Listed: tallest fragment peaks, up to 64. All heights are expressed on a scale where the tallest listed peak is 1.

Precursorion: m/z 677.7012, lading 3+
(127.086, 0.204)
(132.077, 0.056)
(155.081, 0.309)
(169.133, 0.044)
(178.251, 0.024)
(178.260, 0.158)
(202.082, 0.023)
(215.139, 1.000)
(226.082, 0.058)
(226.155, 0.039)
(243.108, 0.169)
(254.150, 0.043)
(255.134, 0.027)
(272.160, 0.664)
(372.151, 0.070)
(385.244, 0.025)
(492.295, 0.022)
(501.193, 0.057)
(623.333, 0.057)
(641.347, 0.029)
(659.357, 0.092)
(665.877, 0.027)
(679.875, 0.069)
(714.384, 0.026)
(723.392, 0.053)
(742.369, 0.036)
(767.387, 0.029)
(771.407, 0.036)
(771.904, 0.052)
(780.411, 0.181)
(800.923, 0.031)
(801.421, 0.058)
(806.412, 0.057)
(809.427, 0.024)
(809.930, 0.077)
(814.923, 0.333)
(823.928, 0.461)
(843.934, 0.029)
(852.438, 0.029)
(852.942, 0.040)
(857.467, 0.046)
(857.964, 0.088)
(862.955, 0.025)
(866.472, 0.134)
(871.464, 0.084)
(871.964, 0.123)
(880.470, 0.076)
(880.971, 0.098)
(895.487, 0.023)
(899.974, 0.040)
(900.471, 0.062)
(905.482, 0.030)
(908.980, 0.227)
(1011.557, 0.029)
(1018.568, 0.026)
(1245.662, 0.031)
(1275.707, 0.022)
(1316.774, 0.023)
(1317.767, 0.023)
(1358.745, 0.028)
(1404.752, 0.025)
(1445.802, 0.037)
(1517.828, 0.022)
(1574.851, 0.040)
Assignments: y2 +PV = 215.14 | y3 +G = 272.16 | y4 +I = 385.24 | y9 = 857.47 | b2 +NQ = 243.11 | b3 +E = 372.15 | b4 +E = 501.19 | b6 +KI = 742.37 | b8 +LR = 1011.56 | b10 +YA = 1245.66 | b10²⁺ = 623.33 | b11 +L = 1358.75 | b11²⁺ = 679.88 | b12²⁺ +S = 723.39 | b13²⁺ +N = 780.41 | b14²⁺ +S = 823.93 | b15²⁺ +I = 880.47 | b16²⁺ +G = 908.98 | y3-H2O = 254.15 | b2-NH3 = 226.08 | b12-H2O²⁺ = 714.38 | b13-H2O²⁺ = 771.41 | b13-NH3²⁺ = 771.90 | b14-H2O²⁺ = 814.92 | b15-H2O²⁺ = 871.46 | b15-NH3²⁺ = 871.96 | b16-H2O²⁺ = 899.97 | b16-NH3²⁺ = 900.47 | int(GP-CO) = 127.09 | int(GP) = 155.08 | int(SN) = 202.08 | b15²⁺ iso1 = 880.97
Match: NQEEKILRYALSNSIGPV
Posterior probability: 0.99
Also possible: nothing close
Theoretical neutral mass: 2030.0797 Da; Precursor mass error: +1.0 ppm; Share of listed intensity explained: 77%; Bond coverage: 13 of 17; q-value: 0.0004; Organism: Homo sapiens; Observed mass: 2030.082 Da; Order taken from the database: N1-Q2, K5-I6, L7-R8, P17-V18

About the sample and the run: The sample comes from Homo sapiens. The sample: material: brain tumor tissue; clinical group: medulloblastoma; extract: HLA class II immunoprecipitation (Tü39 and L243). The experiment did not involve protease digestion of the sample. Instrument: Orbitrap Fusion Lumos, HCD.